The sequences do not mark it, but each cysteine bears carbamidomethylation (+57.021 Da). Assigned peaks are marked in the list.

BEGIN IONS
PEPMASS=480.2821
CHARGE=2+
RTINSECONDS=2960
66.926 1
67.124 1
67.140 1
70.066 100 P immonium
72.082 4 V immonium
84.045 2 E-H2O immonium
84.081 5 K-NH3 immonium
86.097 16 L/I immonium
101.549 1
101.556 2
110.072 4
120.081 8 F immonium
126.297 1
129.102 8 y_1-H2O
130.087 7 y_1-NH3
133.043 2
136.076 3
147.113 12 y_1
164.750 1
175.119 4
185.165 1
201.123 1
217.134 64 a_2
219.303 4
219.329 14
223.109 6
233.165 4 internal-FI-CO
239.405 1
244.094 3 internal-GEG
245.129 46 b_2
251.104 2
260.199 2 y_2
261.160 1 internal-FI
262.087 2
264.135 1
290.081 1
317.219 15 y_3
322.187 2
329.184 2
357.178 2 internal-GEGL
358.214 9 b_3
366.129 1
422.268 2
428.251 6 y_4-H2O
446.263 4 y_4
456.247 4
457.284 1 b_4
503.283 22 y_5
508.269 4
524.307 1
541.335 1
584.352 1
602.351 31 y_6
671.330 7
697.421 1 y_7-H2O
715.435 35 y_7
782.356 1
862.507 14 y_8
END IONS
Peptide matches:
- PFIVGEGLK | confident
Chemical formula: C46H74N10O12
Monoisotopic mass: 958.5488 Da
Precursor error: +0.9 ppm
Intensity explained: 84%
Measured neutral mass: 958.550 Da
Order taken from the database: none

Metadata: The specimen is from Drosophila melanogaster. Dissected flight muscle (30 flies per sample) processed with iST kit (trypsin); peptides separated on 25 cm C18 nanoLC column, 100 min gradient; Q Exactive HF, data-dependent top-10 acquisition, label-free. Sample details: material: flight muscle. The proteins were cleaved with trypsin. MS instrument: Q Exactive HF | fragmentation: HCD.